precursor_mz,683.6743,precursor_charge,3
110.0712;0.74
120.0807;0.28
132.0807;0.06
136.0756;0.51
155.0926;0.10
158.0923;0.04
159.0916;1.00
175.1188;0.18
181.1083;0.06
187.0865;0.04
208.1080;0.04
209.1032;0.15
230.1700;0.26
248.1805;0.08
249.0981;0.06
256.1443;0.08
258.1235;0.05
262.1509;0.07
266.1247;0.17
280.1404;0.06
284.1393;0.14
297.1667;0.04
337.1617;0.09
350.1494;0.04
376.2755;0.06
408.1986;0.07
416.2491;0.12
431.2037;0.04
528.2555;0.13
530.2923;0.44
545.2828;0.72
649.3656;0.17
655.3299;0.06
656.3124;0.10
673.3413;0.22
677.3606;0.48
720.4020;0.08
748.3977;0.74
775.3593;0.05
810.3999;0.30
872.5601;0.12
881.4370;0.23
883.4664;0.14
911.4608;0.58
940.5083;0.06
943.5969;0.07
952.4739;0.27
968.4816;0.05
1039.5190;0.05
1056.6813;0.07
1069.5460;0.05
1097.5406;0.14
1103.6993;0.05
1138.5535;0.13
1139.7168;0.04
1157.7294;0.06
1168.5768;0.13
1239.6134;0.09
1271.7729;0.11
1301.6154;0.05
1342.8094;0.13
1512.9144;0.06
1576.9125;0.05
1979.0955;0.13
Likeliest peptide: [+229.1629]-WNFAYWAAHQPWSR - secure, 99%
Modifications: a TMT 6/10/11-plex tag on the N-terminus
Calculated mass: 2048.0008 Da
Error: +0.1 ppm
Explained intensity: 86%
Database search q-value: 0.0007
Taxon: Homo sapiens
Residues whose order the peaks leave open: P11-W12
Peak assignments:
| m/z | ion |
|---|---|
| 175.1188 | y1 |
| 262.1509 | y2 |
| 545.2828 | y4 |
| 673.3413 | y5 |
| 810.3999 | y6 |
| 881.4370 | y7 |
| 952.4739 | y8 |
| 1138.5535 | y9 |
| 1301.6154 | y10 |
| 416.2491 | b1 |
| 530.2923 | b2 |
| 677.3606 | b3 |
| 748.3977 | b4 |
| 911.4608 | b5 |
| 1097.5406 | b6 |
| 1168.5768 | b7 |
| 1239.6134 | b8 |
| 158.0923 | y1-17 |
| 431.2037 | y3-17 |
| 528.2555 | y4-17 |
| 655.3299 | y5-18 |
| 656.3124 | y5-17 |
| 649.3656 | a3 |
| 720.4020 | a4 |
| 883.4664 | a5 |
| 1069.5460 | a6 |
| 181.1083 | int. AH-28 |
| 209.1032 | int. AH |
| 256.1443 | int. PW-28 |
| 258.1235 | int. WA |
| 266.1247 | int. HQ |
| 280.1404 | int. AAH |
| 284.1393 | int. PW |
| 337.1617 | int. AHQ |
| 350.1494 | int. YW |
| 408.1986 | int. AAHQ |
| 110.0712 | immonium H |
| 120.0807 | immonium F |
| 136.0756 | immonium Y |
| 159.0916 | immonium W |
| 230.1700 | intact tag |

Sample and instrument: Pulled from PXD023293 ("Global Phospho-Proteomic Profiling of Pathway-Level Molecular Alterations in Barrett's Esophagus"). Sample organism: Homo sapiens. Recorded for this sample: material: esophageal biopsy; multiplexed: Barrett's esophagus, paired adjacent normal and non-Barrett's control biopsies. The protease used was trypsin. Which instrument? Q Exactive HF-X. The peak lists were processed by MaxQuant, which moves fragments of known charge to their 1+ m/z.